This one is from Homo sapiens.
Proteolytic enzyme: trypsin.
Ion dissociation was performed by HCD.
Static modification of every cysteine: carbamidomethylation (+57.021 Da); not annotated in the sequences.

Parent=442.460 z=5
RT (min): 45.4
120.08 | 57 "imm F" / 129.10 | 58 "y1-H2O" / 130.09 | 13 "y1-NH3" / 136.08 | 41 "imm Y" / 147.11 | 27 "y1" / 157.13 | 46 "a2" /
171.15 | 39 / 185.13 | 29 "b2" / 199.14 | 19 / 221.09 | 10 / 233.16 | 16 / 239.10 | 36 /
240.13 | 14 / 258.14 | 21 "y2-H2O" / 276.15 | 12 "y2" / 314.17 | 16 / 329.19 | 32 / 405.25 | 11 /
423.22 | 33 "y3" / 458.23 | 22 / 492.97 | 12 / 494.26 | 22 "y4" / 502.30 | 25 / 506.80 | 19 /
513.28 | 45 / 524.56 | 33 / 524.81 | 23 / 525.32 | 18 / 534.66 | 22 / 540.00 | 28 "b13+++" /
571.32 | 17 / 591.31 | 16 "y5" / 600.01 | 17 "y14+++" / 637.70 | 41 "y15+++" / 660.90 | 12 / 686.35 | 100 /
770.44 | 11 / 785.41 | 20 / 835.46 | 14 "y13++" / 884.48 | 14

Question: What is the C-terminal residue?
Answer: K = lysine.

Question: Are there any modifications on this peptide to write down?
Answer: None to report.

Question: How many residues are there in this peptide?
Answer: The peptide is 18 residues long.

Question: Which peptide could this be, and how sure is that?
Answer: LALIKEKIKNRYFPAFEK
Conf.: 90%

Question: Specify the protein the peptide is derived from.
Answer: Glutathione S-transferase A1 (GSTA1, P08263), residues 121 to 138.

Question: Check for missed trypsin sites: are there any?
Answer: The count is 4, after K5, K7, K9 and R11.

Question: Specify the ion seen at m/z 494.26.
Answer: The annotation at m/z 494.26 is y4, which stands for the last 4 residues (AFEK), charge 1+.

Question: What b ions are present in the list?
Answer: b2 and b13.